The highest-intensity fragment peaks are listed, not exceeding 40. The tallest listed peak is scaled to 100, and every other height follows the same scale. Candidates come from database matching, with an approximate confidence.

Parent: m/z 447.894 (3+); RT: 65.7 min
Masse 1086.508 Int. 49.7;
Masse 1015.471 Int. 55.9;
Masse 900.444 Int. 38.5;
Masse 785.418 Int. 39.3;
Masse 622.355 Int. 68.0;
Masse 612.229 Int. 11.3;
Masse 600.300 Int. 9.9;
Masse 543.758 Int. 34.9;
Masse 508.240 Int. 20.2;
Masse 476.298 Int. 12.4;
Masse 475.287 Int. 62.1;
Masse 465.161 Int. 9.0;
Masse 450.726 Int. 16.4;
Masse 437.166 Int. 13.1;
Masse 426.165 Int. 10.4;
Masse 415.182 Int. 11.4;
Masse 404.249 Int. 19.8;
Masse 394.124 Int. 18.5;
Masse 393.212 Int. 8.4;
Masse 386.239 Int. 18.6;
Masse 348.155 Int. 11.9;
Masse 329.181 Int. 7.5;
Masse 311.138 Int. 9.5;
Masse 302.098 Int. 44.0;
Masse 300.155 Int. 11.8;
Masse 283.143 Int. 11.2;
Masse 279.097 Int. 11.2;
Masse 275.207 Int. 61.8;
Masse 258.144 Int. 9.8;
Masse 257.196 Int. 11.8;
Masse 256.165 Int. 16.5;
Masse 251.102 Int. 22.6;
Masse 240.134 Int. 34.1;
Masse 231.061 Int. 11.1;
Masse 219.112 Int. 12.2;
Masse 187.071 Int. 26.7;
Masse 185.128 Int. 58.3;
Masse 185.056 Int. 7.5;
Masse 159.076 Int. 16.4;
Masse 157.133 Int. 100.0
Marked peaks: 157.133 int. AL-CO, 159.076 int. AD-CO, 185.128 int. AL, 187.071 int. AD, 219.112 int. FA, 231.061 int. DD, 240.134 int. EK-H2O, 251.102 int. DY-CO, 256.165 b3, 257.196 y2-H2O, 258.144 int. EK, 275.207 y2, 279.097 int. DY, 283.143 int. YF-CO, 300.155 int. LAD, 302.098 int. ADD, 311.138 int. YF, 329.181 int. AEK, 348.155 int. FAE, 386.239 y3-H2O, 393.212 y6++, 394.124 int. DDY, 404.249 y3, 415.182 int. LADD, 426.165 int. DYF, 450.726 y7++, 465.161 int. ADDY, 475.287 y4, 508.240 y8++, 543.758 y9++, 600.300 y10++, 622.355 y5, 785.418 y6, 900.444 y7, 1015.471 y8, 1086.508 y9
Candidate peptides:
#1 AALADDYFAEKK - very high, 99%
PTMs: none | Chemical formula: C61H92N14O20 | Calculated monoisotopic mass: 1340.6612 Da | Source protein: Citrate synthase (gltA, Q5LRH1) | Location: 349-360 | Observed mass: 1340.660 Da

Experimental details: Species in the dataset: Alteromonas macleodii and Ruegeria pomeroyi DSS-3. Conditions of this sample: strain: DSS-3; material: cells; medium: acetate. The proteins were cleaved with trypsin. Acquisition was done on Orbitrap Fusion.